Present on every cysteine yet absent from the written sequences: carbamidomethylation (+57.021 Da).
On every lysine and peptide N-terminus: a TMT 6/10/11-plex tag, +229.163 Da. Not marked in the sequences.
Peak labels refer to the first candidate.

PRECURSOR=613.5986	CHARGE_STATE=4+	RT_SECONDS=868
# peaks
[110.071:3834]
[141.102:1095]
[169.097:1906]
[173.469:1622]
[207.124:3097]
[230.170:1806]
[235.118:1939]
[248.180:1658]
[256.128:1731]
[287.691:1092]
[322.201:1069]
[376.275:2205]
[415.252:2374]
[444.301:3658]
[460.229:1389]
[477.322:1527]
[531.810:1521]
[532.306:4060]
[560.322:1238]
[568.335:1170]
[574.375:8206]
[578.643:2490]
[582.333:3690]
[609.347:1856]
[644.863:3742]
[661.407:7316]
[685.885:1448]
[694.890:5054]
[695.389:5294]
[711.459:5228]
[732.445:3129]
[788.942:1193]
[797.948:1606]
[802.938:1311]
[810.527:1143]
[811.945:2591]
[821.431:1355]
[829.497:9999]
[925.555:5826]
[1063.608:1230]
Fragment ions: y1 +K = 376.28; y2 +T = 477.32; y3 +P = 574.38; y3++ = 287.69; y4 +S = 661.41; y5 +A = 732.45; y6 +P = 829.50; y6++ = 415.25; y8 +PH = 1063.61; y8++ = 532.31; y10++ +PQ = 644.86; y11++ +T = 695.39; y13++ +DH = 821.43; b2 +TI = 444.30; b5 +PAV = 711.46; b6 +V = 810.53; b7 +D = 925.56; b8++ +H = 531.81; b9++ +T = 582.33; b11++ +PQ = 694.89; b13++ +PH = 811.95; y4-H2O++ = 322.20; b11-H2O++ = 685.89; b13-H2O++ = 802.94; precursor-NH3++++ = 609.35; int PA-CO = 141.10; int PA = 169.10; int PH-CO = 207.12; int PH = 235.12; int PAS = 256.13; int PQPH = 460.23; Imm-H = 110.07; tag ion = 230.17
Putative peptide: TIPAVVDHTPQPHPASPTK - very strong, 99%
Matched intensity: 90% | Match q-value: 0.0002 | Protein's organism: Chaetomium thermophilum | Residues whose order the peaks leave open: T1-I2, P3-V5, P10-Q11, P12-H13

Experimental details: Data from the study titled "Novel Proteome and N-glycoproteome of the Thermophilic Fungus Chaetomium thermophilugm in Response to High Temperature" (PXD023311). The sample was prepared from Thermochaetoides thermophila. The sample: strain: CGMCC 3.17990; material: mycelium; medium: CCM medium; time: 3 days growth; temperature: 30, 50 and 55 °C mixed in one TMT set; fraction: 9. The digestion used trypsin. Run on Q Exactive Plus, fragmented with HCD.